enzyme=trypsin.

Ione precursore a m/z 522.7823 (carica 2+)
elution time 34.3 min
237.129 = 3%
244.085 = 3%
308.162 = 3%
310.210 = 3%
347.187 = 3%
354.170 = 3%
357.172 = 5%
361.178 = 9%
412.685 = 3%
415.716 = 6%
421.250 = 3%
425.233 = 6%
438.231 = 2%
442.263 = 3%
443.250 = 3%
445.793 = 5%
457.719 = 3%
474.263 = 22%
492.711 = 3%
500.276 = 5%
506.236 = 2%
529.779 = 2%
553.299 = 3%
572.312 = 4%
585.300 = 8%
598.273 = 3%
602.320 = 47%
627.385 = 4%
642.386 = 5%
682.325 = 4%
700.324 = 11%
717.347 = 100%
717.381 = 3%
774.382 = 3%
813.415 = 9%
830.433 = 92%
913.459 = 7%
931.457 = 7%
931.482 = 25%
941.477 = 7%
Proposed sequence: LTLDQIEGR
Confidence: 99%
Theoretical neutral mass: 1043.5611 Da
Mass error: -10.6 ppm
Matched intensity: 81%
Neutral mass: 1043.550 Da
Fragment matches:
237.129 = 3% unknown
244.085 = 3% unknown
308.162 = 3% unknown
310.210 = 3% b3-H2O
347.187 = 3% unknown
354.170 = 3% unknown
357.172 = 5% int LDQ
361.178 = 9% y3
412.685 = 3% unknown
415.716 = 6% y7^2+
421.250 = 3% unknown
425.233 = 6% b4-H2O
438.231 = 2% unknown
442.263 = 3% unknown
443.250 = 3% b4
445.793 = 5% unknown
457.719 = 3% unknown
474.263 = 22% y4
492.711 = 3% unknown
500.276 = 5% unknown
506.236 = 2% unknown
529.779 = 2% unknown
553.299 = 3% b5-H2O
572.312 = 4% unknown
585.300 = 8% y5-NH3
598.273 = 3% unknown
602.320 = 47% y5
627.385 = 4% unknown
642.386 = 5% unknown
682.325 = 4% unknown
700.324 = 11% y6-NH3
717.347 = 100% y6
717.381 = 3% unknown
774.382 = 3% unknown
813.415 = 9% y7-NH3
830.433 = 92% y7
913.459 = 7% y8-H2O
931.457 = 7% unknown
931.482 = 25% y8
941.477 = 7% unknown